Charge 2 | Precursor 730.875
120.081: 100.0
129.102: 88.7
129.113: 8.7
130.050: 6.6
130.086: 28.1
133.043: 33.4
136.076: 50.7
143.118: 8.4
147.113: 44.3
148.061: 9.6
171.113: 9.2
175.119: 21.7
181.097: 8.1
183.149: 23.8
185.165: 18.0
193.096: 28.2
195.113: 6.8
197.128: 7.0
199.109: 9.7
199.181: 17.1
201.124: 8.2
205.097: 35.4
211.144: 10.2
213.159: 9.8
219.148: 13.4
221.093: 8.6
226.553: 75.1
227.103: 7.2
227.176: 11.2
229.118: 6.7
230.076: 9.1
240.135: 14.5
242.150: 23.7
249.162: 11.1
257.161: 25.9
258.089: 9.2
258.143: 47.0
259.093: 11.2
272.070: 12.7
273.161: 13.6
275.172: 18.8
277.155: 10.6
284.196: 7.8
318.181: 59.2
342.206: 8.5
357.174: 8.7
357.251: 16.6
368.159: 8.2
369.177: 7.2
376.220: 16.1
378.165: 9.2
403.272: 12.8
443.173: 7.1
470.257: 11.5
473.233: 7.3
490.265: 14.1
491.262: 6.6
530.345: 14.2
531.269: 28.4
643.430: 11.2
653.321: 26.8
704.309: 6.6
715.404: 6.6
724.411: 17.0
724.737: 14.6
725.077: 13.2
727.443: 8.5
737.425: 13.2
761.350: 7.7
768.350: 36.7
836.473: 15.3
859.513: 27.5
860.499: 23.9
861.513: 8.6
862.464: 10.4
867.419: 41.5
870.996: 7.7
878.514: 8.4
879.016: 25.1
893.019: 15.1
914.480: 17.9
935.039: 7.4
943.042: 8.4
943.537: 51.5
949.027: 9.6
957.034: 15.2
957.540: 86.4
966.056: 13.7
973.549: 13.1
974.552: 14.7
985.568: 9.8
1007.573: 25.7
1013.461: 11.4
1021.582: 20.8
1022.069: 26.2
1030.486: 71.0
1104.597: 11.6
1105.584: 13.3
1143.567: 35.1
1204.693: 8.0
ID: FGIIYVDYNTQK
Estimated confidence: almost certain
Alternatives: -
PTMs: none
Formula: C69H101N15O20
Calculated mass: 1459.7347 Da
Explained intensity: 39%
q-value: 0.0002
Protein match: Beta-glucosidase (Ferpe_0040, H9U9K9)
Position in protein: 411-422
Annotation:
mz,ion
120.081,immonium F
129.102,y1-H2O
130.086,y1-NH3
136.076,immonium Y
147.113,y1
205.097,b2
257.161,y2-H2O
258.143,y2-NH3
275.172,y2
284.196,internal GII
318.181,b3
376.220,y3
378.165,internal YVD
473.233,y4-NH3
490.265,y4
653.321,y5
768.350,y6
867.419,y7
1013.461,y8-NH3
1030.486,y8
1143.567,y9

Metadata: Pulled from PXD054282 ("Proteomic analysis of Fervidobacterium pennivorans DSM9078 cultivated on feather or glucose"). Source species: Fervidobacterium pennivorans DSM 9078. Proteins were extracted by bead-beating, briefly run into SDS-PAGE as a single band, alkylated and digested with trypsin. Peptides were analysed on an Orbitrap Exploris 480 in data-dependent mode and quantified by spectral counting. Sample conditions: strain: DSM 9078; genome: CP003260. Cleaved with trypsin. Which instrument? Orbitrap Exploris 480.